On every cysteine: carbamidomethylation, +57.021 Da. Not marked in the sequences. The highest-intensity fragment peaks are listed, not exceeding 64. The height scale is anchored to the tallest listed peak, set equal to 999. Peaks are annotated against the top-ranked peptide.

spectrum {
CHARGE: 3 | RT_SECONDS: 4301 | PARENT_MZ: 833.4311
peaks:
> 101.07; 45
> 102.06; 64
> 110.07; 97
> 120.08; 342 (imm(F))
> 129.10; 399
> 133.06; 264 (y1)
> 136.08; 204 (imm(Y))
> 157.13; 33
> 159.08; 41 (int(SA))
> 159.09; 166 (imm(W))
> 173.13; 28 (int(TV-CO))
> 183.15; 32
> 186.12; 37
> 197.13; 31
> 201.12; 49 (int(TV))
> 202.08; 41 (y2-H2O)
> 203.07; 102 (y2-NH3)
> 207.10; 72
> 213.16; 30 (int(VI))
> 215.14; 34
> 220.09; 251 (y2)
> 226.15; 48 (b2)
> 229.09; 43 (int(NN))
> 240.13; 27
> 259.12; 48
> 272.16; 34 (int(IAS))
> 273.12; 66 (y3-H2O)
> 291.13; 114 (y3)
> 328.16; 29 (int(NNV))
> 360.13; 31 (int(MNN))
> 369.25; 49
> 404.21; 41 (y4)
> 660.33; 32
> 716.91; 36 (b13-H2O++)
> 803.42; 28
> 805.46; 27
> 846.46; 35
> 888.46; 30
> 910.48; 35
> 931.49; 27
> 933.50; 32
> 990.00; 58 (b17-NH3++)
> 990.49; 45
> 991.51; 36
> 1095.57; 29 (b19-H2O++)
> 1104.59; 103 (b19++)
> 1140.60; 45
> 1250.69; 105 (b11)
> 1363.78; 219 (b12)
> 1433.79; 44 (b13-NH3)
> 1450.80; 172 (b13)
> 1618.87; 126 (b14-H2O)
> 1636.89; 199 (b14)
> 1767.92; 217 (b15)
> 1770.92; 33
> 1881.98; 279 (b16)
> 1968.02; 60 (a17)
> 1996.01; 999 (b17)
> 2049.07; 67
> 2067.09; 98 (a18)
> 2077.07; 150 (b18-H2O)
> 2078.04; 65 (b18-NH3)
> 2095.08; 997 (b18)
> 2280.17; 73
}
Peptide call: KPTVFTRVSAYISWMNNVIASN
Probability: 99%
Modifications: none
Cleavages seen: 12 of 21
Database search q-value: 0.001
Species: Mus musculus
Stretches of unproven order: K1-P2, T3-Y11

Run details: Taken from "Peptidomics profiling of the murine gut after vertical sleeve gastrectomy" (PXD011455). Organism: Mus musculus. The study asks whether raised plasma GLP-1 and PYY after bariatric surgery come from changes in gut hormone production. Peptides were profiled in stomach, intestinal regions and pancreas of mice after vertical sleeve gastrectomy or sham surgery. Experimental condition: extract: 80% acetonitrile supernatant, HLB solid phase extraction, reduced and alkylated peptides. Keep in mind that nobody digested this sample with a protease before measuring it. Tandem mass spectra were obtained on Q Exactive.